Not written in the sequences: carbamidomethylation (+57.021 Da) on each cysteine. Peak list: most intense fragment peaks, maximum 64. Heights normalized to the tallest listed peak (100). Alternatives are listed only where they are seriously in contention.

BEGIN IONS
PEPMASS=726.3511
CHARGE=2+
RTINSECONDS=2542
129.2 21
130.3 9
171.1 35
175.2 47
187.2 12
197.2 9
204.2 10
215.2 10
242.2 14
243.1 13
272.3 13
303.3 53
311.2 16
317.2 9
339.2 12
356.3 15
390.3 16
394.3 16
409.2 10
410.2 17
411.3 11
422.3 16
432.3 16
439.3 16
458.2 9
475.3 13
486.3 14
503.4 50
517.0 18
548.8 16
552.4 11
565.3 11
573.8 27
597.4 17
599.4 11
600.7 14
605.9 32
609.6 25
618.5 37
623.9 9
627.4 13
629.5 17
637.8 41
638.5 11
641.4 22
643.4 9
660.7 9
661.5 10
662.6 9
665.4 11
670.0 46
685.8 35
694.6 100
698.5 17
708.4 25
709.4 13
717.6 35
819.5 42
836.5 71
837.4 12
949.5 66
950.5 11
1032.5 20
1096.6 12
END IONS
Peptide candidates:
  IGANM(+15.99)IW(+31.99)DAEKR (high)
Modified residues: oxidation on M5 and dioxidation on W7
Chemical formula: C61H98N18O21S
Theoretical neutral mass: 1450.6875 Da
Mass error: +0.1 ppm
Explained intensity: 49%
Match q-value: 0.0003
Observed mass: 1450.688 Da
Order taken from the database: none
Explained peaks:
* 175.2 = y1
* 303.3 = y2
* 432.3 = y3
* 503.4 = y4
* 618.5 = y5
* 836.5 = y6
* 949.5 = y7
* 1096.6 = y8
* 548.8 = y8^2
* 605.9 = y9^2
* 641.4 = y10^2
* 670.0 = y11^2
* 171.1 = b2
* 242.2 = b3
* 356.3 = b4
* 819.5 = y6-17
* 339.2 = b4-17
* 599.4 = b6-17
* 475.3 = a5 or y7^2
* 486.3 = b5-17 or y4-17
* 717.6 = p-18^2
* 837.4 = y6 iso1
* 950.5 = y7 iso1

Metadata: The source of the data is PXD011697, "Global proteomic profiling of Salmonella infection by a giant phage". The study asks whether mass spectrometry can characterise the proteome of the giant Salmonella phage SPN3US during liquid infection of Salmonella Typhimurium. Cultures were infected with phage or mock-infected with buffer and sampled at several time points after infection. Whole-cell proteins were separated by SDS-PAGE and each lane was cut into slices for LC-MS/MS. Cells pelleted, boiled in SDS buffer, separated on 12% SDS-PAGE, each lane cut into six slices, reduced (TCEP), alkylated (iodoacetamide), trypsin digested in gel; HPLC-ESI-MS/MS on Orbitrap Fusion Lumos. Recorded for this sample: organism: Salmonella enterica serovar Typhimurium; material: cells; medium: M9CA medium with glucose. Proteins were subjected to digestion with trypsin. Instrument used: Orbitrap Fusion Lumos. Fragment masses are of low resolution, good to about 0.5 m/z.